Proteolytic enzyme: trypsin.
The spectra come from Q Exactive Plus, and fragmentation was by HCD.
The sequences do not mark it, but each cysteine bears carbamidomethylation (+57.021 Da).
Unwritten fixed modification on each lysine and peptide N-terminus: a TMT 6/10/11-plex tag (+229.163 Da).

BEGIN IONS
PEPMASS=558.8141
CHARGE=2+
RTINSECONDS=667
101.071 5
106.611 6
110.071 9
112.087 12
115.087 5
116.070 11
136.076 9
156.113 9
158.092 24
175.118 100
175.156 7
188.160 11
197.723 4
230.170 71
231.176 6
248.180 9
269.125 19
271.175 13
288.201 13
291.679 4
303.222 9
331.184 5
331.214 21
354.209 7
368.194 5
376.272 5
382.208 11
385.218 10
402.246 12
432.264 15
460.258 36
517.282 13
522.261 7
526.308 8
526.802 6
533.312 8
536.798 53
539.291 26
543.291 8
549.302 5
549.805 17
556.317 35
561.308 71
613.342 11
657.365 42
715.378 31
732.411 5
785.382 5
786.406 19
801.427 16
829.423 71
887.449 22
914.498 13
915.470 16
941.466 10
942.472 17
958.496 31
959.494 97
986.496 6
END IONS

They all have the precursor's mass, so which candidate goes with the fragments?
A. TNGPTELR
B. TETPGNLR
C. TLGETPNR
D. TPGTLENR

B fits best. Number of matched b and y ions: 5 for A, 11 for B, 3 for C and 3 for D.

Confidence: almost certain
Ion assignments:
m/z 175.118: y1
m/z 288.201: y2
m/z 402.246: y3
m/z 556.317: y5
m/z 657.365: y6
m/z 786.406: y7
m/z 331.214: b1
m/z 460.258: b2
m/z 561.308: b3
m/z 715.378: b5
m/z 829.423: b6
m/z 158.092: y1-NH3
m/z 271.175: y2-NH3
m/z 385.218: y3-NH3
m/z 539.291: y5-NH3
m/z 543.291: b3-H2O
m/z 303.222: a1
m/z 432.264: a2
m/z 533.312: a3
m/z 801.427: a6
m/z 549.805: prec-H2O++
m/z 269.125: internal PGN
m/z 382.208: internal PGNL
m/z 112.087: imm R-NH3
m/z 230.170: cleaved tag